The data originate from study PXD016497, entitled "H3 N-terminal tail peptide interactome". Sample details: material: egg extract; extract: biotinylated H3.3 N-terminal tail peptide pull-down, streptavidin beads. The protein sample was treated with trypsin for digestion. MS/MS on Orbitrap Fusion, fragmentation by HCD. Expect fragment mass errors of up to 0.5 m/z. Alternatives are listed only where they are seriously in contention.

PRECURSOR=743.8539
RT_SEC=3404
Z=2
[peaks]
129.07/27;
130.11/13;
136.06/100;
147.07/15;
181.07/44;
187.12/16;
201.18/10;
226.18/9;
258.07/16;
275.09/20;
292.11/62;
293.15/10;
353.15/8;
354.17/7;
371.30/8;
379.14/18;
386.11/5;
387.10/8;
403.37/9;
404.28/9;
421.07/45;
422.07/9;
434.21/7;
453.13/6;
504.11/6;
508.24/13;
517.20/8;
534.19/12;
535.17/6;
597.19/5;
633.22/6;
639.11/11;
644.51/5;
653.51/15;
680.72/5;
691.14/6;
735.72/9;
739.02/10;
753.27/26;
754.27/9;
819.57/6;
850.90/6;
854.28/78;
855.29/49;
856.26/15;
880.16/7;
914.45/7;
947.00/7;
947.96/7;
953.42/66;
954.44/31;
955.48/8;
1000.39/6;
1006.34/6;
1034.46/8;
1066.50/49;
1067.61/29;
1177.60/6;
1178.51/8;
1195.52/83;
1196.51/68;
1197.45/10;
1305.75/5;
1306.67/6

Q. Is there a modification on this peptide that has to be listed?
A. No, nothing to report.

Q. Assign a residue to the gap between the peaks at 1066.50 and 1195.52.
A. Observed difference: 129.02. Matching residue: glutamate (E). Residue mass: 129.04.

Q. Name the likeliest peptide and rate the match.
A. {"YQELVTNMEFGR": 0.99}

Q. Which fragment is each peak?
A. y10 at 1195.52; y7 at 854.28; y10 M+1 at 1196.51; y8 at 953.42; b2 at 292.11; y7 M+1 at 855.29; y9 at 1066.50; b3 at 421.07; y8 M+1 at 954.44; y9 M+1 at 1067.61; y6 at 753.27; b2-NH3 at 275.09; y3 at 379.14; y4 at 508.24; b4 at 534.19; y5 at 639.11; b3 M+1 at 422.07; y6 M+1 at 754.27; y10-NH3 at 1178.51; b4-NH3 at 517.20; b5 at 633.22; y11-NH3 at 1306.67; y10-H2O at 1177.60

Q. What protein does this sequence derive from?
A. Cytoplasmic activation/proliferation-associated protein 1 (Q6IMN2), residues 73 to 84; the same sequence is also encoded elsewhere (other genes: 1).

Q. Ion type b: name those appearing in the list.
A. b2, b3, b4 and b5.

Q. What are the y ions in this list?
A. y3, y4, y5, y6, y7, y8, y9 and y10.